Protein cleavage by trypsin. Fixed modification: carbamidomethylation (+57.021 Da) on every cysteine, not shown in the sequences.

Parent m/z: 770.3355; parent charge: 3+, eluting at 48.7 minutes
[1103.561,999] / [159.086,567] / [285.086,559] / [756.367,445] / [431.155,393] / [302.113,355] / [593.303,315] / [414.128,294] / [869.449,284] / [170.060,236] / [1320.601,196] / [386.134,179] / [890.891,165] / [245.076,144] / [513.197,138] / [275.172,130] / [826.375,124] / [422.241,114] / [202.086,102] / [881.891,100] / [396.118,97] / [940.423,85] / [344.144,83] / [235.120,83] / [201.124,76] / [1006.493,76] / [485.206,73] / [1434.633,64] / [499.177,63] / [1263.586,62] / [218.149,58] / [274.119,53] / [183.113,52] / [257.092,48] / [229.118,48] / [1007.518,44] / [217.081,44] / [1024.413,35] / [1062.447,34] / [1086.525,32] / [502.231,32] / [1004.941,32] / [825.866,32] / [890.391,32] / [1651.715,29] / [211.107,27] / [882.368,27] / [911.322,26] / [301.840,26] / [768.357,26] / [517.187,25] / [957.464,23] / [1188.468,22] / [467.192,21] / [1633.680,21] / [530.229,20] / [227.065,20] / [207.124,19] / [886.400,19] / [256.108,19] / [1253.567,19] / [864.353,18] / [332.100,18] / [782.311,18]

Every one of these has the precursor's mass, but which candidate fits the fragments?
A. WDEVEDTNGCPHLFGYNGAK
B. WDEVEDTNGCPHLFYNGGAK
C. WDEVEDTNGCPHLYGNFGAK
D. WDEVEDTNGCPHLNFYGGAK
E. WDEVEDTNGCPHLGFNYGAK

C; WDEVEDTNGCPHLYGNFGAK.

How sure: firm
Fragment assignments: 1103.561 is y10; 756.367 is y7; 431.155 is b3; 302.113 is b2; 593.303 is y6; 869.449 is y8; 1320.601 is y12; 245.076 is internal DE; 275.172 is y3; 422.241 is y4; 881.891 is y16-NH3++; 344.144 is internal DEV; 235.120 is internal PH; 201.124 is y2-NH3; 1006.493 is y9; 1434.633 is y13; 1263.586 is y11; 218.149 is y2; 274.119 is a2; 229.118 is internal EV; 217.081 is internal DT; 1086.525 is y10-NH3; 502.231 is a4; 825.866 is y15++; 890.391 is y16++; 211.107 is internal EV-H2O; 768.357 is y14++; 1633.680 is y15-NH3; 530.229 is b4; 227.065 is internal DE-H2O; 207.124 is internal PH-CO; 332.100 is internal NGC